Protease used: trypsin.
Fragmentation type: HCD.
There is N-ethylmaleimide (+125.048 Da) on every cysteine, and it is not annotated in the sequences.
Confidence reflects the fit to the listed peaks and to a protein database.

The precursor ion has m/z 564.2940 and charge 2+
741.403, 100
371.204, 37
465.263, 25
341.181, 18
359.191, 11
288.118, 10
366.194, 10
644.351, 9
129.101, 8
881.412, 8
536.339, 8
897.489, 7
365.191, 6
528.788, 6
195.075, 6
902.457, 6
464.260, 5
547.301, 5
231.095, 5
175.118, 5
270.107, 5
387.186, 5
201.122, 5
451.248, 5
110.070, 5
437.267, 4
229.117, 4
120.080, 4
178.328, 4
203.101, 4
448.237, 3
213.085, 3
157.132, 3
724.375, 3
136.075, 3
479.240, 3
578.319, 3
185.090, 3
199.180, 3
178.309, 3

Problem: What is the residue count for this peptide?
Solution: Length: 10 residues.

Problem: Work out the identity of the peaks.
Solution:
y1 +R: 175.118
y4 +SVW: 547.301
y5 +P: 644.351
y6 +P: 741.403
y6++: 371.204
y8 +GV: 897.489
b2 +ET: 231.095
b3 +G: 288.118
b4 +V: 387.186
y6-NH3: 724.375
b2-H2O: 213.085
b3-H2O: 270.107
a2: 203.101
a4: 359.191
int(PS): 185.090

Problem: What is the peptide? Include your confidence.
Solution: ETGVPPSVWR, secure